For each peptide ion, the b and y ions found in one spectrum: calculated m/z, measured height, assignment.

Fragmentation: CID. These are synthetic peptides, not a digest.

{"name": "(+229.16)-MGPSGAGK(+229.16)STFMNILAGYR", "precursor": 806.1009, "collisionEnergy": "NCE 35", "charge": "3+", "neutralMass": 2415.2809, "mz_values": [361.211,395.204,418.232,466.241,469.250,515.285,572.831,579.325,593.308,602.317,616.347,636.824,659.338,666.871,692.409,730.376,740.405,787.397,815.453,843.964,862.947,879.482,907.993,919.489,937.492,951.509,976.031,1000.035,1011.549,1028.546,1040.060,1084.561,1121.592,1144.655,1185.609,1231.687,1272.641,1902.010], "intensity_values": [150,50,110,70,10,20,140,100,20,130,120,30,100,210,90,90,150,190,40,200,689,50,100,490,130,90,360,420,290,999,230,150,310,30,90,20,110,20], "ion": ["b1","y3","b2","y4","y8 2+","b3","b8 2+","y5","y10 2+","b4","b9 2+","y11 2+","b5","b10 2+","y6","b6","b11 2+","b7","y12 2+","y13 2+","b13 2+","y14 2+","y15 2+","b14 2+","y8","y16 2+","b15 2+","y17 2+","b16 2+","y18 2+","b17 2+","y9","b18 2+","b8","y10","b9","y11","y16"]}

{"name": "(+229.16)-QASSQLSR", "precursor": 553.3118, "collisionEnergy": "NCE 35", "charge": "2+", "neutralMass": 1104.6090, "mz_values": [175.119,262.151,358.229,375.235,429.266,503.294,516.298,590.326,603.330,677.358,731.389,748.395,844.473,931.505], "intensity_values": [320,80,559,200,320,240,400,80,160,360,999,959,599,599], "ion": ["y1","y2","b1","y3","b2","y4","b3","y5","b4","y6","b5","y7","b6","b7"]}

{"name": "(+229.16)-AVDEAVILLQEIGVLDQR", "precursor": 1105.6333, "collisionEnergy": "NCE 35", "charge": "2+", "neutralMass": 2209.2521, "mz_values": [400.276,418.204,515.303,531.289,630.357,642.370,644.345,687.378,698.912,715.382,748.446,800.462,814.451,848.486,905.999,927.535,929.505,1040.619,1057.564,1153.703,1170.648,1281.762,1283.732,1396.816,1410.804,1495.884,1523.888,1566.921,1580.910,1679.978,1695.964,1793.062,1810.991,1908.089,1910.059], "intensity_values": [120,70,569,130,110,20,230,300,20,490,50,420,999,80,50,819,340,919,440,470,569,300,869,679,360,300,230,160,160,230,669,80,200,440,140], "ion": ["b2","y3","b3","y4","y5","y11 2+","b4","y6","y12 2+","b5","y13 2+","y7","b6","y15 2+","y16 2+","b7","y8","b8","y9","b9","y10","b10","y11","y12","b11","y13","b12","y14","b13","b14","y15","b15","y16","b16","y17"]}

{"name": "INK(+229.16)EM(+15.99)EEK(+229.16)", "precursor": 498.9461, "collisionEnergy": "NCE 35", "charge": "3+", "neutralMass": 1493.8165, "mz_values": [228.134,293.200,317.684,357.721,376.276,391.202,431.239,455.723,505.318,560.281,585.392,634.361,691.374,714.435,781.396], "intensity_values": [65,65,33,82,442,262,311,131,328,131,131,999,65,180,82], "ion": ["b2","b3 2+","y3 2+","b4 2+","y1","y4 2+","b5 2+","y5 2+","y2","b7 2+","b3","y3","y7 2+","b4","y4"]}

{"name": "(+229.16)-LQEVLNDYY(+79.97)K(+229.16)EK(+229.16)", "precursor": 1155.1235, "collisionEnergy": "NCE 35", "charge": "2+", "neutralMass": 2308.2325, "mz_values": [343.254,376.276,471.313,505.318,600.355,692.352,699.424,749.373,805.915,812.508,855.449,862.576,919.971,926.551,967.489,984.000,1041.578,1204.641,1268.669,1383.696,1447.671,1497.739,1610.823,1709.892,1804.929,1838.934,1933.971], "intensity_values": [40,240,130,50,390,10,410,20,50,360,40,180,20,370,140,40,999,90,659,170,70,180,220,110,30,20,100], "ion": ["b1","y1","b2","y2","b3","y6 2+","b4","y7 2+","y8 2+","b5","y9 2+","y3","y10 2+","b6","b11 2+","y11 2+","b7","b8","y5","y6","b9","y7","y8","y9","b10","y10","b11"]}

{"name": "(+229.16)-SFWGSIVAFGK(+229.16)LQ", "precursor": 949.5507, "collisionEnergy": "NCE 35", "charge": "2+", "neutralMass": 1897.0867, "mz_values": [317.202,464.271,496.311,596.369,617.418,650.350,674.440,707.371,791.453,794.403,819.974,821.508,876.516,892.545,907.488,991.614,1006.556,1077.593,1104.698,1191.730,1224.661,1248.751,1281.683,1434.831,1581.899,1638.941], "intensity_values": [70,100,30,20,30,270,250,200,220,390,919,390,999,569,460,340,310,310,150,110,190,330,40,170,50,10], "ion": ["b1","b2","y7 2+","y9 2+","y3","b3","y4","b4","y12 2+","b5","b11 2+","y5","b12 2+","y6","b6","y7","b7","b8","y8","y9","b9","y10","b10","y11","y12","b11"]}

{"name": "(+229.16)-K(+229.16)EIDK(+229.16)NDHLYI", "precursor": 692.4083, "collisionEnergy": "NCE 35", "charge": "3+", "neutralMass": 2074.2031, "mz_values": [358.739,415.281,472.794,545.308,566.322,587.428,651.423,660.335,680.377,708.445,716.471,765.958,834.488,891.030,944.582,1131.636], "intensity_values": [42,42,281,141,28,42,42,141,42,56,42,999,197,56,70,42], "ion": ["b2 2+","b3 2+","b4 2+","y4","y7 2+","b1","b5 2+","y5","y9 2+","b6 2+","b2","b7 2+","b8 2+","b9 2+","b4","y7"]}

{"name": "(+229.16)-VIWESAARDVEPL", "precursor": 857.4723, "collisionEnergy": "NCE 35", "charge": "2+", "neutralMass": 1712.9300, "mz_values": [329.239,442.323,571.830,572.293,628.402,629.343,636.815,678.877,693.357,728.394,743.399,757.445,791.925,799.431,844.477,870.468,915.514,957.500,986.551,1086.543,1257.679,1272.622,1356.747,1385.706,1485.790], "intensity_values": [70,100,30,20,50,290,20,120,30,50,999,190,100,90,30,30,20,130,30,80,20,130,30,110,120], "ion": ["b1","b2","b8 2+","y5","b3","b9 2+","y11 2+","b10 2+","y12 2+","y6","b11 2+","b4","b12 2+","y7","b5","y8","b6","y9","b7","y10","b9","y11","b10","y12","b11"]}

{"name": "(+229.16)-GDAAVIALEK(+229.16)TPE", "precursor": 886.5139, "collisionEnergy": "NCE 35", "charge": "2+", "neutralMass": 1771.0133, "mz_values": [402.219,473.256,544.293,643.361,685.908,703.419,713.937,743.422,756.445,764.461,812.987,827.482,832.461,940.567,945.545,1016.583,1069.609,1129.667,1228.735,1299.772,1370.809,1527.915], "intensity_values": [30,380,150,220,20,140,490,60,210,999,70,160,90,90,80,180,110,140,50,200,30,20], "ion": ["b2","b3","b4","b5","y11 2+","y4","b10 2+","y12 2+","b6","b11 2+","b12 2+","b7","y5","b8","y6","y7","b9","y8","y9","y10","y11","b11"]}

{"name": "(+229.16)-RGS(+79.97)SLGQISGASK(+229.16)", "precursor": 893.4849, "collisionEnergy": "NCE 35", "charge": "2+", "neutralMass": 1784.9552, "mz_values": [376.276,386.271,434.218,443.293,460.274,463.308,498.247,534.345,545.327,554.789,588.843,591.366,598.305,626.816,662.335,672.342,678.398,697.323,700.853,705.851,791.482,810.407,867.429,919.541,976.562,995.487,1089.646,1108.571,1176.679,1195.603,1252.625,1323.662,1343.677,1400.698,1410.694], "intensity_values": [779,350,40,40,40,250,40,100,50,120,40,390,10,20,20,30,549,140,10,350,619,230,470,160,619,290,300,410,999,60,130,120,20,90,290], "ion": ["y1","b1","b6 2+","b2","y7 2+","y2","b7 2+","y3","y9 2+","b8 2+","y10 2+","y4","b9 2+","b10 2+","b11 2+","y11 2+","y5","b4","y12 2+","b12 2+","y6","b5","b6","y7","y8","b7","y9","b8","y10","b9","b10","b11","y11","y12","b12"]}

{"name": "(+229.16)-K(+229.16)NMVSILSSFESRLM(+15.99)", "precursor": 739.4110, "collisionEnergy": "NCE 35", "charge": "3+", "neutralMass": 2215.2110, "mz_values": [351.239,416.759,466.294,509.810,522.270,543.268,566.352,587.428,622.894,643.326,651.313,666.410,692.861,701.471,709.926,758.381,783.460,798.381,847.981,885.413,969.548,972.445,1018.612,1026.090,1085.530,1131.696,1285.646], "intensity_values": [80,240,360,879,200,80,719,40,999,40,200,559,40,240,120,40,80,160,559,240,160,440,80,120,280,40,160], "ion": ["b2 2+","b3 2+","b4 2+","b5 2+","y4","y9 2+","b6 2+","b1","b7 2+","y11 2+","y5","b8 2+","y12 2+","b2","b9 2+","y13 2+","b10 2+","y6","b11 2+","y7","b13 2+","y8","b5","b14 2+","y9","b6","y11"]}

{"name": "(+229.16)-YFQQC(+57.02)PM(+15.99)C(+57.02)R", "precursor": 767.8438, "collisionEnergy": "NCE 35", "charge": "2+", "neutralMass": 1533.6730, "mz_values": [335.150,393.234,498.196,540.302,579.238,668.361,739.268,796.419,867.327,956.450,995.386,1053.503,1142.454,1200.538,1360.569], "intensity_values": [112,599,225,462,450,549,462,437,212,999,275,12,662,125,212], "ion": ["y2","b1","y7 2+","b2","y4","b3","y5","b4","y6","b5","y7","b6","y8","b7","b8"]}

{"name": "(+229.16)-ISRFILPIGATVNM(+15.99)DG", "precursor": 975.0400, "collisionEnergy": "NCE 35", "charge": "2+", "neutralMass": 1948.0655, "mz_values": [343.254,452.145,585.384,586.387,613.895,649.413,652.261,699.937,733.456,749.471,780.319,806.493,846.540,880.010,893.403,937.524,959.624,990.456,1056.677,1103.540,1169.761,1226.782,1297.819,1398.867,1497.935,1606.826,1611.978], "intensity_values": [22,67,44,44,44,89,44,111,44,178,44,266,311,178,22,999,799,244,22,111,266,67,178,67,155,44,22], "ion": ["b1","y4","b8 2+","b3","b9 2+","b10 2+","y6","b11 2+","b4","b12 2+","y8","b13 2+","b5","b14 2+","y9","b15 2+","b6","y10","b7","y11","b8","b9","b10","b11","b12","y15","b13"]}

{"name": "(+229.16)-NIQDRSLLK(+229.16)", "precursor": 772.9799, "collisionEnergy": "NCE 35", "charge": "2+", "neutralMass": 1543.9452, "mz_values": [344.213,345.242,376.276,423.292,428.746,457.297,472.262,480.806,489.360,528.804,544.835,585.356,601.377,602.444,689.476,700.383,845.577,856.484,943.516,960.604,1056.600,1088.662,1169.684,1201.747], "intensity_values": [110,20,270,250,10,80,10,30,100,40,30,160,70,100,190,999,809,70,60,50,60,50,210,50], "ion": ["b1","y4 2+","y1","y5 2+","b5 2+","b2","b6 2+","y6 2+","y2","b7 2+","y7 2+","b3","y8 2+","y3","y4","b4","y5","b5","b6","y6","b7","y7","b8","y8"]}